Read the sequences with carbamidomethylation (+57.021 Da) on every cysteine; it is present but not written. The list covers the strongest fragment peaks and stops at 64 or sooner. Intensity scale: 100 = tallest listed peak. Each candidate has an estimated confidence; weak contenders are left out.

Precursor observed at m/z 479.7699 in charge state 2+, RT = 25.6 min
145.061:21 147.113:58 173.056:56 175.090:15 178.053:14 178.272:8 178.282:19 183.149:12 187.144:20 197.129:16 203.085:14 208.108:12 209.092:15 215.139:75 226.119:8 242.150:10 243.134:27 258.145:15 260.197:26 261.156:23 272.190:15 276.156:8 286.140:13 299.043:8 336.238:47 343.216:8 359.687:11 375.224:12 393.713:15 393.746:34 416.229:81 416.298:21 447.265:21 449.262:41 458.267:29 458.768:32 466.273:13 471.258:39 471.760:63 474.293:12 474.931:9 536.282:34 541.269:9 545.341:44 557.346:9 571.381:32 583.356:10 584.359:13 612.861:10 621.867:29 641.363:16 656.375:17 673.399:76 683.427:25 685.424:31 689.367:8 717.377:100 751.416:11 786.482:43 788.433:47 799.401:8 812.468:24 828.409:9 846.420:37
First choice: [Carbamyl]-ELQERLK (0.45); [Carbamyl]-EIQERLK (0.45)
I/L variants: identical fragment masses.
What each peak is under the best match: 147.113: y1; 260.197: y2; 416.298: y3; 545.341: y4; 673.399: y5; 786.482: y6; 393.746: y6^2; 173.056: b1; 286.140: b2; 656.375: y5-17; 145.061: a1; 258.145: a2; 471.258: precursor-17^2

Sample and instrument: Species listed for the study: Homo sapiens and Mus musculus. Sample conditions: genotype: JMJD5 catalytically dead mutant. Proteolysis: trypsin. Note that the data were acquired on Orbitrap Fusion Lumos with HCD fragmentation.